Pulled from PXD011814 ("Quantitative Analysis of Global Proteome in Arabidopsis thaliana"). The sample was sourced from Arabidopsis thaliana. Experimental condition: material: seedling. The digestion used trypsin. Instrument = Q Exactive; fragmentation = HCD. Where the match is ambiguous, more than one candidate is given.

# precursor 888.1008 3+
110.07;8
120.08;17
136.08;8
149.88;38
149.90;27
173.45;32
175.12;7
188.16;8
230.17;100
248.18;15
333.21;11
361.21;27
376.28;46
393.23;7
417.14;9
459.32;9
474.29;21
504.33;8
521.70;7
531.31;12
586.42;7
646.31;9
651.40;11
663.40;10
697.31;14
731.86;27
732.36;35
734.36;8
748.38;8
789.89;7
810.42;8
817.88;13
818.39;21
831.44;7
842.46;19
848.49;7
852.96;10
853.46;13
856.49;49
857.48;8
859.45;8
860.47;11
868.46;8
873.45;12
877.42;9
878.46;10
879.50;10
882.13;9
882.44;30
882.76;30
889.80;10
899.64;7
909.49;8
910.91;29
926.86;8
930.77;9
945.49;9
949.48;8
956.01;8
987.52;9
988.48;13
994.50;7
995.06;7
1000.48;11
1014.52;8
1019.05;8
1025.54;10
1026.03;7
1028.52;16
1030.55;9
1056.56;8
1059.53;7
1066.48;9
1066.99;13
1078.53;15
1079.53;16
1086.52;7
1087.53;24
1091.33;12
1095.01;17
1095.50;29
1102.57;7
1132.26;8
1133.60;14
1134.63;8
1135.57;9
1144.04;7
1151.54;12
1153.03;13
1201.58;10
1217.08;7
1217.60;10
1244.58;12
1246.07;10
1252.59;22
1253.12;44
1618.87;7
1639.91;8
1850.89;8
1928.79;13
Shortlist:
#1 [TMT6plex]-MIGPVDADGDGNVNFEEFQK[TMT6plex] with a sodium ion in place of a proton (+21.982 Da); the site is not settled | probable, 90%
From protein: Probable calcium-binding protein CML27 (CML27, Q9LE22)
Position in protein: 132-151
Organism: Arabidopsis thaliana
Neutral mass: 2661.281 Da
Annotation: 230.17 (whole tag) | 376.28 (y1+) | 882.44 (precursor-NH3+++) | 910.91 (y14++) | 361.21 (b1+) | 474.29 (b2+) | 842.46 (b6+) | 120.08 (immonium F) | 1095.01 (y18++) | 1028.52 (b8+) | 817.88 (y12++) | 531.31 (b3+) | 1151.54 (y19++) | 651.40 (y3+) | 333.21 (a1+) | 1066.48 (y17++) | 909.49 (y5+) | 1056.56 (y6+) | 504.33 (y2+)